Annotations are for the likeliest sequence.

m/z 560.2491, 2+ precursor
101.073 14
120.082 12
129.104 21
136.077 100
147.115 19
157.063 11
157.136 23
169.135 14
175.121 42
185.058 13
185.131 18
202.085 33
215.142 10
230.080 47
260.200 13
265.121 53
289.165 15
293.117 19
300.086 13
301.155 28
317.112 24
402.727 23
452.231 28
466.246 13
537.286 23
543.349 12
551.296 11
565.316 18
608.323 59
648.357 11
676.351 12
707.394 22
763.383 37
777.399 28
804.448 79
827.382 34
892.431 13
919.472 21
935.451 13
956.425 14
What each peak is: 175.121 is y1; 289.165 is y2; 452.231 is y3; 565.316 is y4; 827.382 is y6; 956.425 is y7; 293.117 is b2; 648.357 is y5-CH4SO; 763.383 is y6-CH4SO; 892.431 is y7-CH4SO; 265.121 is a2; 136.077 is Imm-Y
Sequence: YEDM[Oxidation]IYNR
Confidence in the match: 99%
Modified residues: oxidation on M4
Theoretical neutral mass: 1118.4703 Da
Mass error: +11.9 ppm
Neutral mass: 1118.484 Da
Order taken from the database: D3-M4
Further peaks fit a co-eluting peptide: SNDPVAAYQR [z=2] - 202.085 is b2; 317.112 is b3; 466.246 is y3; 537.286 is y4; 608.323 is y5; 707.394 is y6; 804.448 is y7; 919.472 is y8

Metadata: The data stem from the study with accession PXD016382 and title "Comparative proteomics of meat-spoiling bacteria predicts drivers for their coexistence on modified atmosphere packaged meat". The sample: material: bacterial cells; medium: meat simulation medium; time: exponential growth phase. The protein sample was treated with trypsin for digestion. Run on Q Exactive HF-X, fragmented with HCD.